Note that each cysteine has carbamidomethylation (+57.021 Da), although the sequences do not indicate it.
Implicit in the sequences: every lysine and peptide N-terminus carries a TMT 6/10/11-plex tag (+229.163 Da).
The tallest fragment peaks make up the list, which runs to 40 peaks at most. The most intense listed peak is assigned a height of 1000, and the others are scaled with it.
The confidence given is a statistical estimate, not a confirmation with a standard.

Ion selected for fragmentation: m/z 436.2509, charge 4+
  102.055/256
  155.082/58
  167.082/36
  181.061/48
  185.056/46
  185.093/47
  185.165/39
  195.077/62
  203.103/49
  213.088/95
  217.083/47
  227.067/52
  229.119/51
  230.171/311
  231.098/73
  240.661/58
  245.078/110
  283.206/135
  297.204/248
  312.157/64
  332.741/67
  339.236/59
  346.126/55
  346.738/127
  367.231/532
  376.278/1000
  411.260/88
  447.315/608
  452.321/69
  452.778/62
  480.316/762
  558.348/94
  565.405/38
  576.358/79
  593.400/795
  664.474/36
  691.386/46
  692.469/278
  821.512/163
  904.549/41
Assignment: HILVETEDEAK [99%]
Mods: only the fixed ones; Chemical formula: C71[13C]8H130N16[15N]2O25; Intensity explained: 91%; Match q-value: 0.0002; Protein match: peptidylprolyl isomerase (Dhaf_0132, B8FZB8); Precursor neutral mass: 1740.974 Da; Order taken from the database: T6-E7
Marked peaks:
  102.055/256 [immonium E]
  155.082/58 [unassigned]
  167.082/36 [unassigned]
  181.061/48 [unassigned]
  185.056/46 [unassigned]
  185.093/47 [unassigned]
  185.165/39 [unassigned]
  195.077/62 [unassigned]
  203.103/49 [int. ET-CO]
  213.088/95 [int. ET-H2O]
  217.083/47 [int. ED-CO]
  227.067/52 [int. ED-H2O]
  229.119/51 [int. VE]
  230.171/311 [tag ion]
  231.098/73 [int. ET]
  240.661/58 [b2++]
  245.078/110 [int. ED]
  283.206/135 [unassigned]
  297.204/248 [b3++]
  312.157/64 [unassigned]
  332.741/67 [unassigned]
  339.236/59 [a1]
  346.126/55 [int. TED]
  346.738/127 [b4++]
  367.231/532 [b1]
  376.278/1000 [y1]
  411.260/88 [b5++]
  447.315/608 [y2]
  452.321/69 [a2]
  452.778/62 [b6-H2O++]
  480.316/762 [b2]
  558.348/94 [y3-H2O]
  565.405/38 [a3]
  576.358/79 [y3]
  593.400/795 [b3]
  664.474/36 [a4]
  691.386/46 [y4]
  692.469/278 [b4]
  821.512/163 [b5]
  904.549/41 [b6-H2O]

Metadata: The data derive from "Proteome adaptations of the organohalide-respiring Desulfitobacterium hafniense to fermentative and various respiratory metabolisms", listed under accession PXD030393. The sample under study is from Desulfitobacterium hafniense DCB-2. The sample: strain: DCB-2; material: cells; extract: OFF-Gel peptide fraction; fraction: 02. The sample was digested using trypsin. Fragment spectra were generated by HCD and measured on Orbitrap Fusion Lumos.